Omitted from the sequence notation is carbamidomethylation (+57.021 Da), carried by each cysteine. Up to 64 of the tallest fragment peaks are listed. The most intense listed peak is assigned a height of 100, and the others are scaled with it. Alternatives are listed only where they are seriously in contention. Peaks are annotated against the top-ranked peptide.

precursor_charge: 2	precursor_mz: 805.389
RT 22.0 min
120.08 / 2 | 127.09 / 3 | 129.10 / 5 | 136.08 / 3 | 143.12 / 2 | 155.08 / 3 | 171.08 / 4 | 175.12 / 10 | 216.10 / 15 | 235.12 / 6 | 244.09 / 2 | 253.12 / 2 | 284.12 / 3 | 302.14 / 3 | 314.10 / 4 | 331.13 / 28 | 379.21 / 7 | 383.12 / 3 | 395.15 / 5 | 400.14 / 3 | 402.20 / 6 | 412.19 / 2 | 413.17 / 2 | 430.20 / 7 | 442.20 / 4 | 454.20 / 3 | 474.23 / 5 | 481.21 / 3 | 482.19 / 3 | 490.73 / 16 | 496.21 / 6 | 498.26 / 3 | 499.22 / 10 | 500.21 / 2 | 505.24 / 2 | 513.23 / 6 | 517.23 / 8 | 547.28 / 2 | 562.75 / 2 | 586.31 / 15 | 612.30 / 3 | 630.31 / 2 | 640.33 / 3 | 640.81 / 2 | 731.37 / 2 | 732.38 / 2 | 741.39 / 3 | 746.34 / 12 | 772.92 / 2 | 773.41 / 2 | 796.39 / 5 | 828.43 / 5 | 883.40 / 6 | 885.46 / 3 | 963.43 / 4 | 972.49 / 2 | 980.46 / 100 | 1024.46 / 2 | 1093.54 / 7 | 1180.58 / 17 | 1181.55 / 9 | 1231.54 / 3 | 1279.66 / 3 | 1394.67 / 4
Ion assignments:
y(1): 175.12
y(5): 586.31
y(6): 746.34
y(7): 883.40
y(7)^2+: 442.20
y(8): 980.46
y(8)^2+: 490.73
y(9): 1093.54
y(9)^2+: 547.28
y(10): 1180.58
y(11): 1279.66
y(11)^2+: 640.33
y(12): 1394.67
b(2): 216.10
b(3): 331.13
b(4): 430.20
b(5): 517.23
b(6): 630.31
b(9): 1024.46
y(8)-NH3: 963.43
b(3)-NH3: 314.10
b(4)-H2O: 412.19
b(4)-NH3: 413.17
b(5)-H2O: 499.22
b(6)-H2O: 612.30
a(4): 402.20
int(PH): 235.12
int(QD): 244.09
int(DVS): 302.14
int(PHC): 395.15
Match: SQDVSIPHCPAGWR
Confidence in the match: 99%
Modified residues: only the fixed ones; Monoisotopic mass: 1608.7467 Da; Explained intensity: 73%; Bond coverage: 9 of 13; Species: Homo sapiens; Precursor neutral mass: 1608.763 Da

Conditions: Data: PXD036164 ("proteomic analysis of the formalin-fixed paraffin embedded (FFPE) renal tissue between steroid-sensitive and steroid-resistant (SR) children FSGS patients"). In terms of species, the sample is from Homo sapiens. Conditions of this sample: material: kidney biopsy, formalin-fixed paraffin-embedded; clinical group: focal segmental glomerulosclerosis (children). Peptides were generated by digestion with trypsin. Spectra were acquired by HCD fragmentation; the instrument was Q Exactive HF.